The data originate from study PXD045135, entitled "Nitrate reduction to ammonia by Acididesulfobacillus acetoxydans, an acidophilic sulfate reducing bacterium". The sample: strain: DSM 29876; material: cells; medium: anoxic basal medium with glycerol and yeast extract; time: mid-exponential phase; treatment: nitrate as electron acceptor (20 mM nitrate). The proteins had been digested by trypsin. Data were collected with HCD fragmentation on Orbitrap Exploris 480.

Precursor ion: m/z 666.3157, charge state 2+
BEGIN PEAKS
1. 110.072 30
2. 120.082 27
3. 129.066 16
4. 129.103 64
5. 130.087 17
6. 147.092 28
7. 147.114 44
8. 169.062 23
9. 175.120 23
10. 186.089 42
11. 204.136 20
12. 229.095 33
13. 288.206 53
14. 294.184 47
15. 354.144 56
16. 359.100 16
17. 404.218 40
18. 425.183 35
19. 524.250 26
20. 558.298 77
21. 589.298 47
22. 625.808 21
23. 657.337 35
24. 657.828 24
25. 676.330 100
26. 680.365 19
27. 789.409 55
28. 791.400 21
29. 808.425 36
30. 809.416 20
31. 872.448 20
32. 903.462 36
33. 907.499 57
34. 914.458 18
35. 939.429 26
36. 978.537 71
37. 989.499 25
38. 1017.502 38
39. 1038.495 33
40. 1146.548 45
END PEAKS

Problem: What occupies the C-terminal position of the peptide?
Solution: Residue: arginine (R).

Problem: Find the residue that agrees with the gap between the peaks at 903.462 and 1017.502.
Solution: The residue matching the gap of 114.040 is asparagine (N), residue mass 114.043.

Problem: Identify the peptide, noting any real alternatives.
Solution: GQENNLSGEDIR
Assignment confidence: 0.99
Other possibilities: nothing close

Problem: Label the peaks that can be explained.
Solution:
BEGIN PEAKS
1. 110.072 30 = unknown
2. 120.082 27 = unknown
3. 129.066 16 = unknown
4. 129.103 64 = unknown
5. 130.087 17 = unknown
6. 147.092 28 = unknown
7. 147.114 44 = unknown
8. 169.062 23 = b2-NH3
9. 175.120 23 = y1
10. 186.089 42 = b2
11. 204.136 20 = unknown
12. 229.095 33 = unknown
13. 288.206 53 = y2
14. 294.184 47 = unknown
15. 354.144 56 = unknown
16. 359.100 16 = unknown
17. 404.218 40 = unknown
18. 425.183 35 = unknown
19. 524.250 26 = unknown
20. 558.298 77 = unknown
21. 589.298 47 = y5
22. 625.808 21 = unknown
23. 657.337 35 = unknown
24. 657.828 24 = unknown
25. 676.330 100 = y6
26. 680.365 19 = unknown
27. 789.409 55 = y7
28. 791.400 21 = unknown
29. 808.425 36 = unknown
30. 809.416 20 = unknown
31. 872.448 20 = unknown
32. 903.462 36 = y8
33. 907.499 57 = unknown
34. 914.458 18 = unknown
35. 939.429 26 = unknown
36. 978.537 71 = unknown
37. 989.499 25 = unknown
38. 1017.502 38 = y9
39. 1038.495 33 = unknown
40. 1146.548 45 = y10
END PEAKS
Probably mixed in: TDHAVQTGEVFK (2+, m/z 666.34): y1 = 147.114 | y2 = 294.184 | b3 = 354.144 | b4 = 425.183 | b5 = 524.250 | y6 = 680.365 | y7 = 808.425 | y8 = 907.499 | y9 = 978.537 | b10 = 1038.495